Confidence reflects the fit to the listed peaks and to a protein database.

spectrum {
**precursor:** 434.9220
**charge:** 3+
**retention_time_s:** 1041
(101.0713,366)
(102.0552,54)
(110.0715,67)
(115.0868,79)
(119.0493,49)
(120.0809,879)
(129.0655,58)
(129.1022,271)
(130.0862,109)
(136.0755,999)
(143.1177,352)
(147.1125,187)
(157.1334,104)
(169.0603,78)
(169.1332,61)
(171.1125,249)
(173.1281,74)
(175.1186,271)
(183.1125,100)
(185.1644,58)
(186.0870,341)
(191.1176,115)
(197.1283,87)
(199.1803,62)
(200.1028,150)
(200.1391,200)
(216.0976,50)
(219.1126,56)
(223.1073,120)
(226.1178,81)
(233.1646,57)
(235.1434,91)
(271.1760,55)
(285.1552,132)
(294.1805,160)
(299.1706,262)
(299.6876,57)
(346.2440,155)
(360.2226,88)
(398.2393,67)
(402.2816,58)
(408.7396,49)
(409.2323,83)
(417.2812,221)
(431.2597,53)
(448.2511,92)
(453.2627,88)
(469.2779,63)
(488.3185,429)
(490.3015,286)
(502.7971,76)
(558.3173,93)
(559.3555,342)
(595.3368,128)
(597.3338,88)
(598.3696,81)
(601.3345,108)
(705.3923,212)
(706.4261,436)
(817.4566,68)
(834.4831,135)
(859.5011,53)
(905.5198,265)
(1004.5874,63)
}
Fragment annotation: nothing assigned
Suggested sequence: none found

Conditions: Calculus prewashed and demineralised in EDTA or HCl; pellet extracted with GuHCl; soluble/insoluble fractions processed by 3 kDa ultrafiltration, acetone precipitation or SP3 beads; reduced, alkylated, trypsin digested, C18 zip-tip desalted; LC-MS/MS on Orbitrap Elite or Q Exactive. Sample conditions: organism: Homo sapiens; material: ancient dental calculus; protein fraction: insoluble (GuHCl). Peptides were produced with trypsin as the protease.